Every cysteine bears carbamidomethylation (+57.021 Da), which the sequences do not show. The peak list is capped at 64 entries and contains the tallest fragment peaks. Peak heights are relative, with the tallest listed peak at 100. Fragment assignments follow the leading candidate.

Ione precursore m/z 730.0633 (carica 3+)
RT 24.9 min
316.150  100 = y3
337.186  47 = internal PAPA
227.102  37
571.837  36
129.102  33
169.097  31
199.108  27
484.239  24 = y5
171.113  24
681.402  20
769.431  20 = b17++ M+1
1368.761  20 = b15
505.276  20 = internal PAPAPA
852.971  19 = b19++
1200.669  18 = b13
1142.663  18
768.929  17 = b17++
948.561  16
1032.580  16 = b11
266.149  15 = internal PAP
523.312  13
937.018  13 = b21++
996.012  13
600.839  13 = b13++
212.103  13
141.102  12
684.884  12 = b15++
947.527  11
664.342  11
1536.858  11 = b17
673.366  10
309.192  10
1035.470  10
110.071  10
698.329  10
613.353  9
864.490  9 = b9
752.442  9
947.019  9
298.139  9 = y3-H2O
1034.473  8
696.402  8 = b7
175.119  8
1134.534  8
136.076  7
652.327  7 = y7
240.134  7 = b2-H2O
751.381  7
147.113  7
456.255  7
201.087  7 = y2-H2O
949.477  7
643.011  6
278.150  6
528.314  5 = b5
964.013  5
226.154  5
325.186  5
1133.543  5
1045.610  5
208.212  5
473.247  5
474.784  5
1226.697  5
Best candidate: KEAAKPAPAPAPAPAPAPAPAPEA 0.90
Modified residues: none; Mass error: -0.3 ppm; Bond coverage: 9 of 23; Source protein: Myosin light chain 4 (MYL4, P12829); Location: 10-33; Taxon: Homo sapiens; Neutral mass: 2187.168 Da; Peptide ends: one end was not made by the enzyme; Stretches of unproven order: K1-K5, P6-A7, P8-A9, P10-A11, P12-A13, P14-A15, P16-A17, P18-A19, P20-A21, P22-A24

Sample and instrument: This sample is of Homo sapiens origin. The sample: material: right atrium biopsy; clinical group: mitral valve regurgitation; fraction: 3. Digestion protease: trypsin. The mass spectrometer used was Q Exactive, with HCD as the fragmentation method.